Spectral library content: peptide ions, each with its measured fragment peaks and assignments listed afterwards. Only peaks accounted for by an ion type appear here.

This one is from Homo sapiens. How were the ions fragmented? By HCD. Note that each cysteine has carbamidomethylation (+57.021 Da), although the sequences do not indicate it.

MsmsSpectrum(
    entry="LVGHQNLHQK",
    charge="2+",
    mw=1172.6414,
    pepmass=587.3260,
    mz_array=[101.071, 110.071, 129.102, 130.086, 147.112, 167.092, 185.164, 195.087, 213.159, 257.160, 258.144, 266.123, 275.171, 323.145, 379.246, 407.240, 412.229, 444.230, 450.248, 452.739, 472.740, 481.251, 493.249, 514.271, 525.315, 530.786, 535.304, 622.326, 639.359, 649.342, 750.387, 762.424, 767.413, 899.480, 904.474, 944.471, 961.494],
    intensity_array=[220, 792, 448, 181, 308, 260, 999, 450, 188, 305, 497, 190, 273, 117, 185, 103, 344, 78, 95, 389, 161, 528, 128, 120, 80, 278, 113, 83, 199, 112, 243, 191, 274, 161, 78, 93, 496],
    assignment=["imm(Q)", "imm(H)", "y1-18", "y1-17", "y1", "int GH-28", "a2", "int GH", "b2", "y2-18", "y2-17", "int HQ", "y2", "int GHQ", "a4", "b4", "y3", "y7-17^2+", "b8^2+", "y7^2+", "y8-17^2+", "y8^2+", "int HQNL", "b9^2+", "y4", "y9^2+", "b5", "y5-17", "y5", "b6", "y6-17", "b7", "y6", "b8", "y7", "y8-17", "y8"]
)
Confidence: high, 99%

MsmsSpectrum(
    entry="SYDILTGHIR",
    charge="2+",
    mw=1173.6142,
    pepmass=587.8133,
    mz_array=[110.071, 136.075, 175.119, 199.180, 201.123, 223.107, 227.174, 229.118, 251.102, 279.097, 288.202, 292.167, 348.709, 366.128, 392.180, 396.246, 405.249, 409.216, 425.257, 451.217, 462.765, 465.255, 479.211, 482.282, 565.322, 566.306, 583.329, 592.292, 678.395, 696.413, 809.496, 906.508, 907.503, 924.524],
    intensity_array=[19, 147, 125, 65, 150, 974, 16, 70, 309, 83, 108, 19, 49, 993, 17, 22, 36, 45, 48, 126, 59, 19, 127, 364, 21, 37, 915, 18, 22, 999, 339, 15, 19, 721],
    assignment=["imm(H)", "imm(Y)", "y1", "int IL-28", "int DI-28", "a2", "int IL", "int DI", "b2", "int YD", "y2", "y5^2+", "y6^2+", "b3", "int YDI", "y7-18^2+", "y7^2+", "int LTGH", "y3", "a4", "y8^2+", "y4-17", "b4", "y4", "y5-18", "y5-17", "y5", "b5", "y6-18", "y6", "y7", "y8-18", "y8-17", "y8"]
)
Confidence: high, 99%

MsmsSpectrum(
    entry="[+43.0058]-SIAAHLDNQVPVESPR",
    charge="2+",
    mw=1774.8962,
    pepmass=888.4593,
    mz_array=[110.072, 157.134, 175.119, 185.129, 209.104, 226.119, 244.129, 251.150, 255.145, 272.173, 315.167, 325.187, 359.205, 386.204, 488.245, 495.268, 523.264, 636.348, 684.368, 695.858, 731.375, 751.374, 766.896, 783.439, 823.434, 879.945, 911.495, 993.478, 1025.540, 1075.521, 1092.546, 1140.564, 1253.651, 1390.712, 1461.755],
    intensity_array=[362, 91, 110, 79, 62, 225, 165, 95, 60, 153, 398, 60, 260, 160, 76, 91, 358, 153, 999, 370, 133, 92, 114, 151, 70, 307, 92, 105, 258, 60, 245, 472, 425, 192, 80],
    assignment=["imm(H)", "int IA-28", "y1", "int IA", "int AH", "b2-18", "b2", "int HL", "y2-17", "y2", "b3", "int QVP", "y3", "b4", "y4", "a5", "b5", "b6", "y6", "y12^2+", "y13^2+", "b7", "y14^2+", "y7", "y15^2+", "precursor-17^2+", "y8", "b9", "y9", "b10-17", "b10", "y10", "y11", "y12", "y13"]
)
Confidence: high, 99%

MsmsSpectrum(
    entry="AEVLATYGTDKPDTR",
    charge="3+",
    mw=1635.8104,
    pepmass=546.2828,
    mz_array=[136.077, 173.094, 175.120, 185.167, 201.089, 213.162, 237.126, 265.120, 272.164, 276.169, 286.178, 300.158, 445.225, 488.251, 526.760, 568.282, 577.281, 603.797, 612.803, 616.349, 660.340, 669.345, 718.878, 731.374, 783.405, 832.421, 889.444, 1052.511, 1153.559, 1224.598],
    intensity_array=[98, 551, 74, 169, 764, 127, 25, 27, 27, 999, 25, 227, 113, 170, 226, 33, 229, 81, 524, 207, 32, 411, 242, 63, 38, 75, 267, 190, 79, 35],
    assignment=["imm(Y)", "a2", "y1", "int VL-28", "b2", "int VL", "int TY-28", "int TY", "a3", "y2", "int LAT", "b3", "y8^2+", "y4", "y9^2+", "y10-18^2+", "y10^2+", "y11-18^2+", "y11^2+", "y5", "y12-18^2+", "y12^2+", "y13^2+", "y6", "y14^2+", "y7", "y8", "y9", "y10", "y11"]
)
Confidence: high, 99%

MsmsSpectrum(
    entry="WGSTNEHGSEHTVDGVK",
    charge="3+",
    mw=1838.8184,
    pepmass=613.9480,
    mz_array=[102.056, 110.072, 129.103, 130.087, 147.113, 159.092, 244.109, 246.182, 303.203, 378.207, 418.230, 514.753, 517.298, 532.913, 583.282, 608.274, 618.350, 653.757, 704.818, 755.342, 760.802, 789.312, 798.867, 818.375, 827.377, 1028.492, 1068.388],
    intensity_array=[40, 285, 248, 245, 319, 999, 113, 32, 433, 92, 287, 74, 98, 33, 154, 724, 136, 89, 42, 81, 150, 96, 162, 143, 475, 45, 122],
    assignment=["imm(E)", "imm(H)", "y1-18", "y1-17", "y1", "imm(W)", "b2", "y2", "y3", "y7^2+", "y4", "y10^2+", "y5", "y15^3+", "y11^2+", "precursor-17^3+", "y6", "b12-17^2+", "y13^2+", "y14^2+", "b14-17^2+", "b15-17^2+", "y15^2+", "y16-18^2+", "y16^2+", "y10", "b10-17"]
)
Confidence: high, 99%

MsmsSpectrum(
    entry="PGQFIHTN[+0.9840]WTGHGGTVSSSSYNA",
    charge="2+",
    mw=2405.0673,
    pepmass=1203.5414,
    mz_array=[101.071, 110.071, 136.075, 204.098, 239.114, 255.144, 283.140, 333.155, 354.139, 367.162, 402.213, 413.181, 430.208, 526.265, 543.292, 652.353, 680.353, 763.385, 781.394, 787.857, 796.857, 797.356, 837.392, 846.391, 878.407, 881.405, 889.907, 896.424, 933.433, 968.441, 1011.447, 1082.493, 1093.491, 1150.503, 1158.996, 1166.504, 1194.527, 1195.032, 1223.518, 1324.551, 1377.626, 1493.630, 1510.642, 1625.651, 1726.689, 1863.769],
    intensity_array=[202, 253, 164, 175, 125, 67, 919, 136, 67, 103, 399, 124, 999, 150, 491, 199, 690, 236, 323, 225, 163, 182, 156, 165, 164, 141, 187, 797, 141, 129, 257, 152, 229, 147, 141, 173, 156, 382, 204, 163, 288, 126, 321, 157, 147, 122],
    assignment=["imm(Q)", "imm(H)", "imm(Y)", "y2", "int HT", "a3", "b3", "int GQF", "int HTN[+0.9840]", "y3", "a4", "b4-17", "b4", "b5-17", "b5", "a6", "b6", "b7-18", "b7", "b15-18^2+", "b15^2+", "b15^2+ 13C", "b16-18^2+", "b16^2+", "b8-18", "b17-17^2+", "b17^2+", "b8", "b18^2+", "b19-17^2+", "y11-18", "b9", "b21-17^2+", "b22-17^2+", "b22^2+", "y12", "precursor-18^2+", "precursor-17^2+", "y13", "y14", "b12", "y15-17", "y15", "y16", "y17", "y18"]
)
Confidence: high, 99%